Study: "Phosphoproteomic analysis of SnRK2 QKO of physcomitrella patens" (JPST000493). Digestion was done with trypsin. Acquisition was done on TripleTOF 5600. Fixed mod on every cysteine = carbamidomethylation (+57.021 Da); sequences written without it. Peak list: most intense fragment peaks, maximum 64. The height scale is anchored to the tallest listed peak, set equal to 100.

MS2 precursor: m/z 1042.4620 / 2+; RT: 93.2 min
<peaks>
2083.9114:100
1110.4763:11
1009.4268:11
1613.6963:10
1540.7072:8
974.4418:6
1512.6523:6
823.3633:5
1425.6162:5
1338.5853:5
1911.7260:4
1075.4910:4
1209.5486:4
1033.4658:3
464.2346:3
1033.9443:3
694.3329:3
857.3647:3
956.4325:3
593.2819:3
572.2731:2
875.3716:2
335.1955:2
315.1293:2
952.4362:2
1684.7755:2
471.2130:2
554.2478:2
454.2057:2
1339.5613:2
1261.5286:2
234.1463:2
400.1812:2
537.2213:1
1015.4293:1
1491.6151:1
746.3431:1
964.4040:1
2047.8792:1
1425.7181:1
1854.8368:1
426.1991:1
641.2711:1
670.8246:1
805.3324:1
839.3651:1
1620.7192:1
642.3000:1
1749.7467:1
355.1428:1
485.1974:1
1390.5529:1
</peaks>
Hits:
1. GVNEATSSEVTGEETEETSK (prob. 99%)
Modified residues: none
Calculated mass: 2082.9077 Da
Intensity explained: 85%
Cleavages seen: 15 of 19
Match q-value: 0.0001
Observed mass: 2082.909 Da
Order not shown by the fragments: G1-V2, N3-E4, G12-E13, S19-K20
Fragment matches:
234.1463	y_2
315.1293	int. NEA
335.1955	y_3
400.1812	b_4
464.2346	y_4
471.2130	b_5
554.2478	b_6-H2O
572.2731	b_6
593.2819	y_5
694.3329	y_6
746.3431	b_8
823.3633	y_7
857.3647	b_9-H2O
875.3716	b_9
956.4325	b_10-H2O
964.4040	y_18(2+)
974.4418	b_10
1009.4268	y_9
1033.4658	parent-H2O(2+)
1033.9443	parent-NH3(2+)
1075.4910	b_11
1110.4763	y_10
1209.5486	y_11
1338.5853	y_12
1425.6162	y_13
1491.6151	b_15
1512.6523	y_14
1613.6963	y_15
1620.7192	b_16
1749.7467	b_17
2083.9114	parent